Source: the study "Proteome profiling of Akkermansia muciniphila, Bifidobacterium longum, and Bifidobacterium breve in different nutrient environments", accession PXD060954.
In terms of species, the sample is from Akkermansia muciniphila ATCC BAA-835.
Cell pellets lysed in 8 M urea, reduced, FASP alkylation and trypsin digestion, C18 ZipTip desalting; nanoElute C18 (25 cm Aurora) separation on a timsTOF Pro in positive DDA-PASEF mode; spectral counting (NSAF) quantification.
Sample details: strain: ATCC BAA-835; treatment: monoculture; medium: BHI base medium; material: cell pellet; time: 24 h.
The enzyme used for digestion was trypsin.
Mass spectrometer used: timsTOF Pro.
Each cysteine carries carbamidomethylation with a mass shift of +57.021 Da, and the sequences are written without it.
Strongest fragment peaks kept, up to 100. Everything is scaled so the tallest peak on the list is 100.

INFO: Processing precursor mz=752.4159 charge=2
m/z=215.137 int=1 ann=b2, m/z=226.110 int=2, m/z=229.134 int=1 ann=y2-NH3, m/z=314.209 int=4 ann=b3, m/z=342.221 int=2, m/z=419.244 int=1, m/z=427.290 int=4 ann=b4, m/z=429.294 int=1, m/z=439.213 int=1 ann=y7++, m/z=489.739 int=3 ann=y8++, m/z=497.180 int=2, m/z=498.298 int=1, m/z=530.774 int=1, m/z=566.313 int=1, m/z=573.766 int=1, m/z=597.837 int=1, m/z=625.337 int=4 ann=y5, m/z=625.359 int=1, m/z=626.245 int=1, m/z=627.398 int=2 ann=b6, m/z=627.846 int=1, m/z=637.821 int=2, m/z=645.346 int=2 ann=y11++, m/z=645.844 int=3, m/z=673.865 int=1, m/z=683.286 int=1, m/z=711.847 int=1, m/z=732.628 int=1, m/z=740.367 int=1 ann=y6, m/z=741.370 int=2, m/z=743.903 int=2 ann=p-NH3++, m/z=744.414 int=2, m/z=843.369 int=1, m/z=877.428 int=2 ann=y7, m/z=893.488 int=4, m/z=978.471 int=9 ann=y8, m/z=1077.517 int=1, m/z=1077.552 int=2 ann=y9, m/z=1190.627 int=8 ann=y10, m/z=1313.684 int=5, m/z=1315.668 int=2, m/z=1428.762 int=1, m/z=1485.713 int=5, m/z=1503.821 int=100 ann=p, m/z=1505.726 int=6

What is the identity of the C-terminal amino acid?
It is arginine (R).

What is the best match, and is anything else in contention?
TLVIVTHDEHLAR
Probability: 0.99
Competing matches: n/a

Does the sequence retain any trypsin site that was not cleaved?
It has none.